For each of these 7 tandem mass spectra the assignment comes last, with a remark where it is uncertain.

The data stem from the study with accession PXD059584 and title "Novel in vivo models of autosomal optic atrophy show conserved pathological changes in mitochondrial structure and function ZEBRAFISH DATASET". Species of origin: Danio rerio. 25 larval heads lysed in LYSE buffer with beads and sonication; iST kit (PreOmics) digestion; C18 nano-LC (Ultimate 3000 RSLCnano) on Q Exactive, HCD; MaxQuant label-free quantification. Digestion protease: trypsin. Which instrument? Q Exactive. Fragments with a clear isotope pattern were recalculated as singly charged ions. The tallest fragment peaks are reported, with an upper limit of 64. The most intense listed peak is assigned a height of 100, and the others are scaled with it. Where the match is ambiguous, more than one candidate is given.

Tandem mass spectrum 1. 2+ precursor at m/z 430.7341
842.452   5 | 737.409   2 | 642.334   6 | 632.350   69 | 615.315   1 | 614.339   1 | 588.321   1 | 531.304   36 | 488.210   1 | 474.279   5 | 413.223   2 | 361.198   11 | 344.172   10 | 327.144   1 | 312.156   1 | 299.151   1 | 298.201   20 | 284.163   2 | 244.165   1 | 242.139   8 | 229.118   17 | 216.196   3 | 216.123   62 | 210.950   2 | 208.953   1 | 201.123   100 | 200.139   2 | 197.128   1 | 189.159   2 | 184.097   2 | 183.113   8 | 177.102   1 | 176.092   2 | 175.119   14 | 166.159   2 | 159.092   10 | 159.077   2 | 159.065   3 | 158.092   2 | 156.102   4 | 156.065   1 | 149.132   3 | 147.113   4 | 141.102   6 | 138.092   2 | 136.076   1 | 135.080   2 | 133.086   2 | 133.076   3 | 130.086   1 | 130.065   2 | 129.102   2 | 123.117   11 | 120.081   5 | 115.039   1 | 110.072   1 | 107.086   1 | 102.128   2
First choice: DLTGIWR
P(correct): 0.90
Annotated peaks:
842.452   5 (?) | 737.409   2 (?) | 642.334   6 (?) | 632.350   69 (y_5) | 615.315   1 (?) | 614.339   1 (y_5-H2O) | 588.321   1 (?) | 531.304   36 (y_4) | 488.210   1 (?) | 474.279   5 (y_3) | 413.223   2 (?) | 361.198   11 (y_2) | 344.172   10 (y_2-NH3) | 327.144   1 (?) | 312.156   1 (b_3-H2O) | 299.151   1 (?) | 298.201   20 (?) | 284.163   2 (?) | 244.165   1 (?) | 242.139   8 (?) | 229.118   17 (b_2) | 216.196   3 (?) | 216.123   62 (?) | 210.950   2 (?) | 208.953   1 (?) | 201.123   100 (a_2) | 200.139   2 (?) | 197.128   1 (?) | 189.159   2 (?) | 184.097   2 (?) | 183.113   8 (?) | 177.102   1 (?) | 176.092   2 (?) | 175.119   14 (y_1) | 166.159   2 (?) | 159.092   10 (immonium W) | 159.077   2 (TG internal) | 159.065   3 (?) | 158.092   2 (y_1-NH3) | 156.102   4 (?) | 156.065   1 (?) | 149.132   3 (?) | 147.113   4 (?) | 141.102   6 (?) | 138.092   2 (?) | 136.076   1 (?) | 135.080   2 (?) | 133.086   2 (?) | 133.076   3 (?) | 130.086   1 (?) | 130.065   2 (?) | 129.102   2 (?) | 123.117   11 (?) | 120.081   5 (?) | 115.039   1 (?) | 110.072   1 (?) | 107.086   1 (?) | 102.128   2 (?)

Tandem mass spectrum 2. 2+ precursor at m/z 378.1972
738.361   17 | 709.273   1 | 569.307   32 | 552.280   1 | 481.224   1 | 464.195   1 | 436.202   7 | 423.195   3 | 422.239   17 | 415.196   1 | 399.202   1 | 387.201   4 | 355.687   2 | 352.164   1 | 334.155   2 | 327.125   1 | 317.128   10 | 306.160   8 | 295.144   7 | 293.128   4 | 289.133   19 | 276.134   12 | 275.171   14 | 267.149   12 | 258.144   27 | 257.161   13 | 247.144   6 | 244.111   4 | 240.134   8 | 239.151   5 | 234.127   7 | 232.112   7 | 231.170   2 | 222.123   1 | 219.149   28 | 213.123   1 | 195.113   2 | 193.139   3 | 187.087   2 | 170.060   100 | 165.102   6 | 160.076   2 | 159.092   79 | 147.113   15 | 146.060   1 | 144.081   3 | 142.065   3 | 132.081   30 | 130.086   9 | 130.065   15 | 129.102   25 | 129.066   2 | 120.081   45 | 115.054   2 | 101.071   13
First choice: unassigned

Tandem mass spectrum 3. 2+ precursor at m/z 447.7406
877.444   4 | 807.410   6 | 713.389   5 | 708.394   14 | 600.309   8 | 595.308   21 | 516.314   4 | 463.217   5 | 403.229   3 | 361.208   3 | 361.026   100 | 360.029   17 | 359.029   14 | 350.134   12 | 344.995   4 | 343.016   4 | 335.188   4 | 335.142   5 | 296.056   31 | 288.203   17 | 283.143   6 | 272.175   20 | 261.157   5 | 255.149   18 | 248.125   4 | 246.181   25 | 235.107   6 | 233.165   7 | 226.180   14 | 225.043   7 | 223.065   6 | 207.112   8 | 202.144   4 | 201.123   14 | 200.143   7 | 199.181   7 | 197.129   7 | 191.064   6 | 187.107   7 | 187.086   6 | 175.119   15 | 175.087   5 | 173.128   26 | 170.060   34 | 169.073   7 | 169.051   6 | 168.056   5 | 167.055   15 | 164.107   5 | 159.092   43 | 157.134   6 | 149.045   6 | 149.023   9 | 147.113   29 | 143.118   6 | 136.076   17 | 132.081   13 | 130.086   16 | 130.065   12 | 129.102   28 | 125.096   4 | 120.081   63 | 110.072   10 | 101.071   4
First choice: WLSFDVK
P(correct): 0.90
Annotated peaks:
877.444   4 (?) | 807.410   6 (?) | 713.389   5 (?) | 708.394   14 (y_6) | 600.309   8 (?) | 595.308   21 (y_5) | 516.314   4 (?) | 463.217   5 (LSFD internal) | 403.229   3 (?) | 361.208   3 (y_3) | 361.026   100 (?) | 360.029   17 (?) | 359.029   14 (?) | 350.134   12 (SFD internal) | 344.995   4 (?) | 343.016   4 (?) | 335.188   4 (?) | 335.142   5 (?) | 296.056   31 (?) | 288.203   17 (?) | 283.143   6 (?) | 272.175   20 (a_2) | 261.157   5 (?) | 255.149   18 (?) | 248.125   4 (?) | 246.181   25 (y_2) | 235.107   6 (?) | 233.165   7 (?) | 226.180   14 (?) | 225.043   7 (?) | 223.065   6 (?) | 207.112   8 (?) | 202.144   4 (?) | 201.123   14 (?) | 200.143   7 (?) | 199.181   7 (?) | 197.129   7 (?) | 191.064   6 (?) | 187.107   7 (?) | 187.086   6 (?) | 175.119   15 (?) | 175.087   5 (?) | 173.128   26 (?) | 170.060   34 (?) | 169.073   7 (?) | 169.051   6 (?) | 168.056   5 (?) | 167.055   15 (?) | 164.107   5 (?) | 159.092   43 (immonium W) | 157.134   6 (?) | 149.045   6 (?) | 149.023   9 (?) | 147.113   29 (y_1) | 143.118   6 (?) | 136.076   17 (?) | 132.081   13 (?) | 130.086   16 (y_1-NH3) | 130.065   12 (?) | 129.102   28 (y_1-H2O) | 125.096   4 (?) | 120.081   63 (immonium F) | 110.072   10 (?) | 101.071   4 (?)

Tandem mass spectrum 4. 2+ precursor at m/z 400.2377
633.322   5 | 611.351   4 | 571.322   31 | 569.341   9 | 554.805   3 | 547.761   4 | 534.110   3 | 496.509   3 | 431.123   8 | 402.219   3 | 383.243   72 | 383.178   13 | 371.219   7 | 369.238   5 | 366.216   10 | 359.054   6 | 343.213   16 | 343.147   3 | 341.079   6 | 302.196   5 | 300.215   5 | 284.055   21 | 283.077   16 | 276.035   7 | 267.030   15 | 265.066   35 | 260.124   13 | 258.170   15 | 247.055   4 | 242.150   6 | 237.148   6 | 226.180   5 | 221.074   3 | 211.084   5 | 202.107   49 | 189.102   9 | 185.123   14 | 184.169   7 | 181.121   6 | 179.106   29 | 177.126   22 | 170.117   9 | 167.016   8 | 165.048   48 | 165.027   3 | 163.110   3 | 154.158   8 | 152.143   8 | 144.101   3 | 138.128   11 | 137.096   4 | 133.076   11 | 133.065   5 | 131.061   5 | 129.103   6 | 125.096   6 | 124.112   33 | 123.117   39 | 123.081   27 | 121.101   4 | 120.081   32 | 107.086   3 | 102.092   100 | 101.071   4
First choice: no reliable match

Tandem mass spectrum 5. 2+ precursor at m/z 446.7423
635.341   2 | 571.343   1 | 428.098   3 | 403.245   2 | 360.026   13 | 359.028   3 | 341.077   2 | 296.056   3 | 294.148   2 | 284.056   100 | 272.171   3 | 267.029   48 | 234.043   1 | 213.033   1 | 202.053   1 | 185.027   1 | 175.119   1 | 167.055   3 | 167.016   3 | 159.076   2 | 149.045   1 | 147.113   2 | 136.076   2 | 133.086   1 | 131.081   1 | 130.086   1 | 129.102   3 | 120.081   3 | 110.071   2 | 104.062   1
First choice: TGVDLLM[+15.9949]K
P(correct): 0.70
Annotated peaks:
635.341   2 (y_5) | 571.343   1 (y_5-CH4SO) | 428.098   3 (?) | 403.245   2 (?) | 360.026   13 (?) | 359.028   3 (?) | 341.077   2 (?) | 296.056   3 (?) | 294.148   2 (y_2) | 284.056   100 (?) | 272.171   3 (?) | 267.029   48 (?) | 234.043   1 (?) | 213.033   1 (?) | 202.053   1 (?) | 185.027   1 (?) | 175.119   1 (?) | 167.055   3 (?) | 167.016   3 (?) | 159.076   2 (b_2) | 149.045   1 (?) | 147.113   2 (y_1) | 136.076   2 (?) | 133.086   1 (?) | 131.081   1 (a_2) | 130.086   1 (y_1-NH3) | 129.102   3 (y_1-H2O) | 120.081   3 (?) | 110.071   2 (?) | 104.062   1 (?)

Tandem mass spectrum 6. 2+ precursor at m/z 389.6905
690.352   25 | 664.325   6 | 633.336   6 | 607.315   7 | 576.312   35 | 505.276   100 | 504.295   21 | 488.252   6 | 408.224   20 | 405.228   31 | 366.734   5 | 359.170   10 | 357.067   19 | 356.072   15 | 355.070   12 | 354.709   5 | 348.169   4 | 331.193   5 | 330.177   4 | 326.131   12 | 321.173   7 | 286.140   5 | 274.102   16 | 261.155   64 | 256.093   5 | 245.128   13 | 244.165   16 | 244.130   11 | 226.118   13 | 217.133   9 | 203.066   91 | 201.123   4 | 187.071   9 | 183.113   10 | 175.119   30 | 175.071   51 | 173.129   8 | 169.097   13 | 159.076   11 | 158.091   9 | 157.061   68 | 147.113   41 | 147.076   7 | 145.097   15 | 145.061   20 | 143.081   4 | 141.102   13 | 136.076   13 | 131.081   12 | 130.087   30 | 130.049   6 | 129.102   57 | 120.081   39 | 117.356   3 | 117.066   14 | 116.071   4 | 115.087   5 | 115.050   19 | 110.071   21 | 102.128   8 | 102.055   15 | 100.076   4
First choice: SDAPFNK
P(correct): 0.80
Annotated peaks:
690.352   25 (?) | 664.325   6 (?) | 633.336   6 (?) | 607.315   7 (?) | 576.312   35 (y_5) | 505.276   100 (y_4) | 504.295   21 (?) | 488.252   6 (y_4-NH3) | 408.224   20 (y_3) | 405.228   31 (?) | 366.734   5 (?) | 359.170   10 (PFN internal) | 357.067   19 (?) | 356.072   15 (?) | 355.070   12 (?) | 354.709   5 (?) | 348.169   4 (?) | 331.193   5 (?) | 330.177   4 (?) | 326.131   12 (?) | 321.173   7 (?) | 286.140   5 (?) | 274.102   16 (b_3) | 261.155   64 (y_2) | 256.093   5 (b_3-H2O) | 245.128   13 (PF internal) | 244.165   16 (?) | 244.130   11 (y_2-NH3) | 226.118   13 (?) | 217.133   9 (PF-CO internal) | 203.066   91 (b_2) | 201.123   4 (?) | 187.071   9 (DA internal) | 183.113   10 (?) | 175.119   30 (?) | 175.071   51 (a_2) | 173.129   8 (?) | 169.097   13 (AP internal) | 159.076   11 (DA-CO internal) | 158.091   9 (?) | 157.061   68 (?) | 147.113   41 (y_1) | 147.076   7 (?) | 145.097   15 (?) | 145.061   20 (?) | 143.081   4 (?) | 141.102   13 (AP-CO internal) | 136.076   13 (?) | 131.081   12 (?) | 130.087   30 (y_1-NH3) | 130.049   6 (?) | 129.102   57 (y_1-H2O) | 120.081   39 (immonium F) | 117.356   3 (?) | 117.066   14 (?) | 116.071   4 (?) | 115.087   5 (?) | 115.050   19 (?) | 110.071   21 (?) | 102.128   8 (?) | 102.055   15 (?) | 100.076   4 (?)

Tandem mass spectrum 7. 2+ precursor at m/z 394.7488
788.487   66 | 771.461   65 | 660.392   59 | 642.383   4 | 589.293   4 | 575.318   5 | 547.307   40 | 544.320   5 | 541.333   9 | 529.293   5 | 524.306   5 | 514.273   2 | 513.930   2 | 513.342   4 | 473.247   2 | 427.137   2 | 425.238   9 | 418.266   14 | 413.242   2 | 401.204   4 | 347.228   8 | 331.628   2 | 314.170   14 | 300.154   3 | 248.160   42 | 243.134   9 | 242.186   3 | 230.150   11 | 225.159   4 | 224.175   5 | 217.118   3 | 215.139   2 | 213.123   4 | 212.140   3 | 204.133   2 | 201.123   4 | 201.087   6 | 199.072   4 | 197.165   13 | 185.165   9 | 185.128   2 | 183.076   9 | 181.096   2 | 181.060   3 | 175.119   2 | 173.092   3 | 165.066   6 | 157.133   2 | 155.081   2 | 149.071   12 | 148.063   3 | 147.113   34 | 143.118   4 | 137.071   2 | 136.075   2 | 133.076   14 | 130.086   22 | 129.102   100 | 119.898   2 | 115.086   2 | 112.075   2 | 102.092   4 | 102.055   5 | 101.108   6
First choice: KLEAVTK
P(correct): 0.99
Annotated peaks:
788.487   66 (prec) | 771.461   65 (?) | 660.392   59 (y_6) | 642.383   4 (b_6) | 589.293   4 (?) | 575.318   5 (?) | 547.307   40 (y_5) | 544.320   5 (?) | 541.333   9 (b_5) | 529.293   5 (y_5-H2O) | 524.306   5 (b_5-NH3) | 514.273   2 (?) | 513.930   2 (?) | 513.342   4 (a_5) | 473.247   2 (?) | 427.137   2 (?) | 425.238   9 (b_4-NH3) | 418.266   14 (y_4) | 413.242   2 (LEAV internal) | 401.204   4 (EAVT internal) | 347.228   8 (y_3) | 331.628   2 (?) | 314.170   14 (LEA internal) | 300.154   3 (EAV internal) | 248.160   42 (y_2) | 243.134   9 (LE internal) | 242.186   3 (b_2) | 230.150   11 (y_2-H2O) | 225.159   4 (b_2-NH3) | 224.175   5 (b_2-H2O) | 217.118   3 (?) | 215.139   2 (LE-CO internal) | 213.123   4 (b_4-NH3^2) | 212.140   3 (?) | 204.133   2 (?) | 201.123   4 (y_4-NH3^2) | 201.087   6 (EA internal) | 199.072   4 (?) | 197.165   13 (?) | 185.165   9 (?) | 185.128   2 (?) | 183.076   9 (EA-H2O internal) | 181.096   2 (?) | 181.060   3 (?) | 175.119   2 (?) | 173.092   3 (EA-CO internal) | 165.066   6 (?) | 157.133   2 (?) | 155.081   2 (?) | 149.071   12 (?) | 148.063   3 (?) | 147.113   34 (y_1) | 143.118   4 (?) | 137.071   2 (?) | 136.075   2 (?) | 133.076   14 (?) | 130.086   22 (y_1-NH3) | 129.102   100 (y_1-H2O) | 119.898   2 (?) | 115.086   2 (?) | 112.075   2 (?) | 102.092   4 (?) | 102.055   5 (immonium E) | 101.108   6 (a_1)